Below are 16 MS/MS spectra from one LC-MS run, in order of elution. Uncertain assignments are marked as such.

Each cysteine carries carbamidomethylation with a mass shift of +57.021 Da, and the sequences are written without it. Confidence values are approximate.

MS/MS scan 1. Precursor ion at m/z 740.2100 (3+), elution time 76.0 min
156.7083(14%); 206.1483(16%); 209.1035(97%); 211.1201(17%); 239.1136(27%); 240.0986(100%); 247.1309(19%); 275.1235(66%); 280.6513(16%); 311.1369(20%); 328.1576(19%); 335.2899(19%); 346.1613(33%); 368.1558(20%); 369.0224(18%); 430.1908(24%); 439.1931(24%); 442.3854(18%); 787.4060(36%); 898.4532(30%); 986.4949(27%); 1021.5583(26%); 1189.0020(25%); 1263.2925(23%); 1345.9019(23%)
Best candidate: no confident match

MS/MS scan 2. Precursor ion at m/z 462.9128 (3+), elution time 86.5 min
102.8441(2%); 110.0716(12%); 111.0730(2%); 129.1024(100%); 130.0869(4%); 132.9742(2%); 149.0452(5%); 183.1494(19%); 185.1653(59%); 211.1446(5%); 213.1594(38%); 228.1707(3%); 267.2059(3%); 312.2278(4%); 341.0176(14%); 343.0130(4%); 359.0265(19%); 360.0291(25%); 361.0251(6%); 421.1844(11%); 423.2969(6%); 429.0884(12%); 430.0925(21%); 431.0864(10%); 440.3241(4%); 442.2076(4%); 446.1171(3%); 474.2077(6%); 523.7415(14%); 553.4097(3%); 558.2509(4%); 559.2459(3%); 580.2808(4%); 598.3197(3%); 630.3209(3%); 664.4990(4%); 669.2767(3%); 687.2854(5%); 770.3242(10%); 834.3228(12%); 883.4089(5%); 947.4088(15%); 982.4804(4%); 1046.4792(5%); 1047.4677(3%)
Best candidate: KVIVIM(+15.99)EHCNK - 0.99
Elemental formula: C59H103N17O17S2; Error: +0.5 ppm; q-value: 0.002
Peak annotations: 129.10 y1-18; 947.41 y7; 523.74 y8^2; 834.32 y6; 110.07 imm. H; 421.18 y3; 770.32 y6-64; 423.30 b4-17; 474.21 y7^2; 883.41 y7-64; 211.14 b2-17; 687.29 y5; 1046.48 y8; 982.48 y8-64; 558.25 y4; 442.21 y7-64^2; 312.23 internal-VIV; 440.32 b4; 580.28 y9^2; 130.09 y1-17; 553.41 b5; 669.28 y5-18; 228.17 b2

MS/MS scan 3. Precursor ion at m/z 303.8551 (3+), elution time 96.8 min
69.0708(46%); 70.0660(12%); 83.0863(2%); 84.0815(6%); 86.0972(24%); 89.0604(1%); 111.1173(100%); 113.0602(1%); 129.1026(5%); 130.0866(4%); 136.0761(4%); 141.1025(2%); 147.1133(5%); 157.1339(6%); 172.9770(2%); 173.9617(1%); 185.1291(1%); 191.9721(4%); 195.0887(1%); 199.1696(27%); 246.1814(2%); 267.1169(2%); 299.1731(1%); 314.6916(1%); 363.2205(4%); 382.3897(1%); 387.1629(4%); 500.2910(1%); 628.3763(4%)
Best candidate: IAPPLRDK - 0.90
Elemental formula: C41H72N12O11; Error: -1.0 ppm; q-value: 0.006
Peak annotations: 86.10 imm. L/I; 70.07 imm. P; 157.13 a2; 84.08 imm. K-17; 129.10 y1-18; 147.11 y1; 130.09 y1-17; 363.22 y6^2; 628.38 y5; 314.69 y5^2; 185.13 b2

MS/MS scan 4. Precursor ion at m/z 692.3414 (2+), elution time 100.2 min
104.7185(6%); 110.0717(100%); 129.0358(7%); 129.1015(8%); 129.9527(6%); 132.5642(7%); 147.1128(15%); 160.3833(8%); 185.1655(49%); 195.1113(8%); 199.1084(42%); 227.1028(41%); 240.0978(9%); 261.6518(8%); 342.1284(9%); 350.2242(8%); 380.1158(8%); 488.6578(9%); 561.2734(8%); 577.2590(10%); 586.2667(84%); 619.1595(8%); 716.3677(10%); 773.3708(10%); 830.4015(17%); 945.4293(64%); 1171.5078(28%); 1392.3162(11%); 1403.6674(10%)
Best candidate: no peptide assigned

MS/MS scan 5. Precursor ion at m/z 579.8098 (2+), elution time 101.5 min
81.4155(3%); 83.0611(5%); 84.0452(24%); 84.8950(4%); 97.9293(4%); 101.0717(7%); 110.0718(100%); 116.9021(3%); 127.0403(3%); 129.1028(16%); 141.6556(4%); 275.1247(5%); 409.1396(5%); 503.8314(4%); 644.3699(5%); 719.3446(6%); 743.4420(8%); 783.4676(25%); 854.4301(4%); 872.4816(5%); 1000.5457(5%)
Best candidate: ASQEVQANALK - 0.90
Elemental formula: C48H83N15O18; Error: +0.9 ppm; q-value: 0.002
Peak annotations: 84.05 imm. E-18; 129.10 y1-18; 743.44 y7; 101.07 imm. Q; 644.37 y6; 872.48 y8; 1000.55 y9

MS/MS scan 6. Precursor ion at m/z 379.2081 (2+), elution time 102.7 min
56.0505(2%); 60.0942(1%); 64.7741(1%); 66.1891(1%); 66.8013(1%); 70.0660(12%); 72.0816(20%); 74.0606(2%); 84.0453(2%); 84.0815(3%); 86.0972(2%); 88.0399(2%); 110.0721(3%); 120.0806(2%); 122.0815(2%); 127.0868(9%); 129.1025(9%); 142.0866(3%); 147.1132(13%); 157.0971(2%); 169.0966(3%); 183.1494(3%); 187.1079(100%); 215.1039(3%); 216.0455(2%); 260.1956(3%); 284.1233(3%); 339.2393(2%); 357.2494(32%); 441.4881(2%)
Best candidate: DVGEPLK - 0.25
Peak annotations: 187.11 a2; 357.25 y3; 72.08 imm. V; 147.11 y1; 70.07 imm. P; 129.10 y1-18; 260.20 y2; 284.12 internal-GEP; 84.08 imm. K-17; 215.10 b2; 84.05 imm. E-18; 88.04 a1; 157.10 internal-VG; 86.10 imm. L/I; 339.24 y3-18

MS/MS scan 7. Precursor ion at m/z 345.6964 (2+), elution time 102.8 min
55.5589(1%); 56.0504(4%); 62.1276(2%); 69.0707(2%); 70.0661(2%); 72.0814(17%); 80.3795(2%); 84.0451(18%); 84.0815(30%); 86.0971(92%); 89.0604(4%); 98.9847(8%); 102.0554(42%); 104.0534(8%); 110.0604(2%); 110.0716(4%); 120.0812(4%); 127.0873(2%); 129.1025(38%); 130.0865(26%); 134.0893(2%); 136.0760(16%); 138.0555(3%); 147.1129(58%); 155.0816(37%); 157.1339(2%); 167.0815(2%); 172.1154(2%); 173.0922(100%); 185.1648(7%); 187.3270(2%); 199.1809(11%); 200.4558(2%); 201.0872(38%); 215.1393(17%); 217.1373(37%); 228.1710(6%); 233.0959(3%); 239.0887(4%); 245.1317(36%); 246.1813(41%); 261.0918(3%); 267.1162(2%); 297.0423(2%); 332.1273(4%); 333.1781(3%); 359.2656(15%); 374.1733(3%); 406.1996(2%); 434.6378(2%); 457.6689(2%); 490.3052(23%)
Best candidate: no reliable match

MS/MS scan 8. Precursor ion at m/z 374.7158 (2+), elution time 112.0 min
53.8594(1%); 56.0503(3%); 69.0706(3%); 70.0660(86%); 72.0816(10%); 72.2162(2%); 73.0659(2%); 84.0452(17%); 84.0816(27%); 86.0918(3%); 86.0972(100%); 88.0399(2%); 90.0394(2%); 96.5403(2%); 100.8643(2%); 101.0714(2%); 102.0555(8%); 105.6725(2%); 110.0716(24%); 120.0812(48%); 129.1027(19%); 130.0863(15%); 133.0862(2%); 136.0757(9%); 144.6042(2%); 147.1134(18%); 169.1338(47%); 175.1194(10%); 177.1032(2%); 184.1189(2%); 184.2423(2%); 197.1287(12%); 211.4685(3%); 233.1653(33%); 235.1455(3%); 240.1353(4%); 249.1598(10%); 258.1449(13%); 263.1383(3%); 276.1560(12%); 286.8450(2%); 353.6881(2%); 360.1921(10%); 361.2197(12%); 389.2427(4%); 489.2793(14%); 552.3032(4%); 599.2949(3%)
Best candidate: no reliable match

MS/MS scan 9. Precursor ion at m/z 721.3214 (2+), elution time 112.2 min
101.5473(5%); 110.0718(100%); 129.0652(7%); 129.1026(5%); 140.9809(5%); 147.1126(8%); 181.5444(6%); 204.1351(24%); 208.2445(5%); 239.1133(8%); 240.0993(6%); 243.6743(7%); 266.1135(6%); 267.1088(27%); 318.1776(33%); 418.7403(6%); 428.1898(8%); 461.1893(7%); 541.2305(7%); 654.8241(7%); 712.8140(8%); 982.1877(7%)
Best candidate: none found

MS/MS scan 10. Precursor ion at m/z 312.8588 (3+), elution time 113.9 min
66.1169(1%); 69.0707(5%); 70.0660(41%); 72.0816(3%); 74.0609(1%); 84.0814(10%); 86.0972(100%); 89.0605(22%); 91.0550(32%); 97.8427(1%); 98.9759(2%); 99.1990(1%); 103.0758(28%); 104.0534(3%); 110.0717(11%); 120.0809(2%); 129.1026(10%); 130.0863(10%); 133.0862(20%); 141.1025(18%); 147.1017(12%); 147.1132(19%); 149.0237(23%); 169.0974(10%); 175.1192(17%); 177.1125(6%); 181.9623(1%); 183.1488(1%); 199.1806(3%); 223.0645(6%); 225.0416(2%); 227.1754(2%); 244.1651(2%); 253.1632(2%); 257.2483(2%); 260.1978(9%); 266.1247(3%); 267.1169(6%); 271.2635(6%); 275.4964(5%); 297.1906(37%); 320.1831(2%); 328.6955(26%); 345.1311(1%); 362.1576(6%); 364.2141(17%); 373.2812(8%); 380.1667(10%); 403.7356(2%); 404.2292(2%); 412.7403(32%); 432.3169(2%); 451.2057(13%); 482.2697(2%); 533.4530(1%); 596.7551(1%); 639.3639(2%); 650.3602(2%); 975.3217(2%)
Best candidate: HQNALILK - 0.50; else HQNALIIK - 0.50
The I/L forms fit the peaks equally well.
Peak annotations for the leading candidate: 86.10 imm. L/I; 147.11 y1; 451.21 b4; 110.07 imm. H; 129.10 y1-18; 380.17 b3; 130.09 y1-17; 84.08 imm. K-17; 260.20 y2; 373.28 y3; 362.16 b3-18; 266.12 b2; 74.06 y1^2

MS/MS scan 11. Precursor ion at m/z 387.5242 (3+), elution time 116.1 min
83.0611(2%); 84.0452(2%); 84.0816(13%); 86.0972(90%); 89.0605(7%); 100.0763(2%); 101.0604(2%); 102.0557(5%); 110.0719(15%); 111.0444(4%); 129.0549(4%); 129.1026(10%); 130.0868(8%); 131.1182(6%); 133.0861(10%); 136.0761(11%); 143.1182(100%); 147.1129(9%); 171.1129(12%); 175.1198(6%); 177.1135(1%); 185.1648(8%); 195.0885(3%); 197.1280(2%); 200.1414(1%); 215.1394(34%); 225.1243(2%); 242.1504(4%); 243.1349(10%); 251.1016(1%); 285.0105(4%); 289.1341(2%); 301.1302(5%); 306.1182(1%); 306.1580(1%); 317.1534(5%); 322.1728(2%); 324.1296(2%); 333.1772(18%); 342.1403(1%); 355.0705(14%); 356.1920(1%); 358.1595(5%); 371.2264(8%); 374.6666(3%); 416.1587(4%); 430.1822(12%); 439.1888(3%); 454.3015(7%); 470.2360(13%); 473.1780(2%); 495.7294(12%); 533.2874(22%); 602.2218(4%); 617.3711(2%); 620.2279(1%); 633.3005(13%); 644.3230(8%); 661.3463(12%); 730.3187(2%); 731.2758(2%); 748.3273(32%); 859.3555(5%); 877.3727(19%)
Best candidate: AVLEDYHGEK - 0.99
Elemental formula: C51H77N13O18; Error: -0.2 ppm; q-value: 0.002
Peak annotations: 143.12 a2; 86.10 imm. L/I; 215.14 internal-LE-28; 748.33 y6; 877.37 y7; 333.18 y3; 110.07 imm. H; 470.24 y4; 633.30 y5; 84.08 imm. K-17; 495.73 y8^2; 430.18 y7-18^2; 171.11 b2; 136.08 imm. Y; 243.13 internal-LE; 129.10 y1-18; 147.11 y1; 130.09 y1-17; 859.36 y7-18; 102.06 imm. E; 358.16 internal-LED; 301.13 internal-YH; 317.15 y5^2; 416.16 internal-DYH; 374.67 y6^2; 439.19 y7^2; 195.09 internal-HG; 225.12 internal-LE-18; 84.05 imm. E-18; 324.13 internal-HGE; 473.18 internal-DYHG; 730.32 y6-18; 306.12 internal-HGE-18

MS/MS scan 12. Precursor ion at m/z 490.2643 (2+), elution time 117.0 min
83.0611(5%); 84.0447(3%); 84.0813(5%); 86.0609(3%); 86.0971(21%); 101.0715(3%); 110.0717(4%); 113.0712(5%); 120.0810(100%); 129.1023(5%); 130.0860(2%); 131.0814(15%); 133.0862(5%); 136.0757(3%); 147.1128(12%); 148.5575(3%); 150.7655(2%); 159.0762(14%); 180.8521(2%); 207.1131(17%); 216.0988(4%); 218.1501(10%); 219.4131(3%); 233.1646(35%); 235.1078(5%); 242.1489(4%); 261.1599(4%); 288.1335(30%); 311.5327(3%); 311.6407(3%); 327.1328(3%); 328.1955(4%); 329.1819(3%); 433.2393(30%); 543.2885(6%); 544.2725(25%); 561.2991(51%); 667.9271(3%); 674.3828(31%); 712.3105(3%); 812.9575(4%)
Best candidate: ASFLDKNGK - 0.70
Peak annotations: 120.08 imm. F; 561.30 y5; 233.16 internal-FL-28; 674.38 y6; 288.13 b3-18; 544.27 y5-17; 86.10 imm. L/I; 207.11 internal-SF-28; 131.08 a2; 159.08 b2; 147.11 y1; 543.29 y5-18; 84.08 imm. K-17; 235.11 internal-SF; 129.10 y1-18; 261.16 internal-FL; 329.18 y6-17^2; 130.09 y1-17

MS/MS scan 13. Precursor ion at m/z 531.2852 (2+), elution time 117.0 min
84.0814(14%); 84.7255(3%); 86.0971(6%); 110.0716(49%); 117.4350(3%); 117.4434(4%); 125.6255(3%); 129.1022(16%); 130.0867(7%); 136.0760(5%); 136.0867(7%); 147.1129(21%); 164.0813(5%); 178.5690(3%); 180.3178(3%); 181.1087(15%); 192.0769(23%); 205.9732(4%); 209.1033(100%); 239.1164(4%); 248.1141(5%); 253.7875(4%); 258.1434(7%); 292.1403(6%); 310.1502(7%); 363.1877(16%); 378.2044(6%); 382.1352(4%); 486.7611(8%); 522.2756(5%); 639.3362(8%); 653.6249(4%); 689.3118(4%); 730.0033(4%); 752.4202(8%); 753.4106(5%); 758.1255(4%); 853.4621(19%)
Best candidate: AHTLYISEK - 0.99
Elemental formula: C48H76N12O15; Error: +0.5 ppm; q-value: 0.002
Peak annotations: 209.10 b2; 110.07 imm. H; 147.11 y1; 853.46 y7; 129.10 y1-18; 363.19 y3; 181.11 a2; 84.08 imm. K-17; 752.42 y6; 639.34 y5; 486.76 y8-18^2; 310.15 b3; 258.14 y2-18; 130.09 y1-17; 86.10 imm. L/I; 378.20 internal-TLY; 292.14 b3-18; 522.28 precursor-18^2; 136.08 imm. Y; 239.12 internal-HT

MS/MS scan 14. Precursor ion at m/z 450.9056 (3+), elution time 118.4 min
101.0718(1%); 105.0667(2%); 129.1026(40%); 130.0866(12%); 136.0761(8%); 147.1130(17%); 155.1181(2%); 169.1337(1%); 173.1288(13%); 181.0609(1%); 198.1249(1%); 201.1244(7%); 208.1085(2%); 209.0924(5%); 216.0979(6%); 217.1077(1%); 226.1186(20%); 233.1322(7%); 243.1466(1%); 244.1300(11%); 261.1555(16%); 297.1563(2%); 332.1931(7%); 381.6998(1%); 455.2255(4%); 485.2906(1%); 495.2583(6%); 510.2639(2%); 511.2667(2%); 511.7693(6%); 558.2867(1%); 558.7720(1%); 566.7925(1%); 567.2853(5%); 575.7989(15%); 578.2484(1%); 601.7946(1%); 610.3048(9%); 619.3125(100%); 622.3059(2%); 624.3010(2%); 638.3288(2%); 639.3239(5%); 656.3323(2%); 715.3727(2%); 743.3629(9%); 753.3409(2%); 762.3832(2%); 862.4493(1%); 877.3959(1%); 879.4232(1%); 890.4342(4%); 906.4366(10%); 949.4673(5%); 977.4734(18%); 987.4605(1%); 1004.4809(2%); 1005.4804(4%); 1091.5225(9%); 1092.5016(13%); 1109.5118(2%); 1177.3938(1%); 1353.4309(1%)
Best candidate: ISQLREEYANK - 0.75; else LSQLREEYANK - 0.25
The I/L forms fit the peaks equally well.
Peak annotations for the leading candidate: 619.31 y10^2; 129.10 y1-18; 147.11 y1; 261.16 y2; 575.80 y9^2; 173.13 a2; 130.09 y1-17; 244.13 y2-17; 610.30 y10-18^2; 136.08 imm. Y; 201.12 b2; 332.19 y3; 495.26 y4; 511.77 y8^2; 216.10 internal-SQ; 567.29 y9-17^2; 455.23 y7^2; 510.26 b8^2; 624.30 y5; 753.34 y6; 566.79 y9-18^2; 243.15 y2-18; 101.07 imm. Q

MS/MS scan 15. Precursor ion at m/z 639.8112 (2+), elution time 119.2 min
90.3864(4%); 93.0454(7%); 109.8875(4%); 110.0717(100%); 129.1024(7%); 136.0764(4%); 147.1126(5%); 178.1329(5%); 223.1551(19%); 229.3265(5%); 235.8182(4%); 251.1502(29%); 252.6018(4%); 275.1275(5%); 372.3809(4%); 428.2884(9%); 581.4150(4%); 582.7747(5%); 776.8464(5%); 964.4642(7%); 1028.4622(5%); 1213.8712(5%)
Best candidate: HLSQM(+15.99)YENLK - 0.60
Peak annotations: 110.07 imm. H; 251.15 b2; 223.16 a2; 129.10 y1-18; 1028.46 y8; 147.11 y1; 136.08 imm. Y

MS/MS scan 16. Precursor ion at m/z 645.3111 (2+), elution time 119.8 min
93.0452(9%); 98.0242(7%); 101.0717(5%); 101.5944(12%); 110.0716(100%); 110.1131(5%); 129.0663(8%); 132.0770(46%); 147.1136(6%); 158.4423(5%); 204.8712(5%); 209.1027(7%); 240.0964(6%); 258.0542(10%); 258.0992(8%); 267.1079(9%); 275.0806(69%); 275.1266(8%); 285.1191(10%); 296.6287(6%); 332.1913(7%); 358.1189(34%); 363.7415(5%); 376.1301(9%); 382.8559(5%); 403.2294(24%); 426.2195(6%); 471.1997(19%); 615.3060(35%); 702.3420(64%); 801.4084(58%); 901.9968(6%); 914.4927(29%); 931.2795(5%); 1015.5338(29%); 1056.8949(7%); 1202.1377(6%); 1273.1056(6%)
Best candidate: QMEEQQLANAK - 0.60
Peak annotations: 403.23 y4; 332.19 y3; 147.11 y1; 101.07 a1

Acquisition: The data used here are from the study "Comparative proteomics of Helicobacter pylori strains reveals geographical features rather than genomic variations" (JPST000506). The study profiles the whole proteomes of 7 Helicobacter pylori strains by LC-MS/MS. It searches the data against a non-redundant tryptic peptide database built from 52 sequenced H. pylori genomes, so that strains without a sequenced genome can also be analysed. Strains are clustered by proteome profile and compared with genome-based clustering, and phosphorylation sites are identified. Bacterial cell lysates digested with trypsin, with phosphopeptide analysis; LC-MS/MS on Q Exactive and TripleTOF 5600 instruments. Experimental condition: organism: Helicobacter pylori. Enzyme used for proteolysis: trypsin.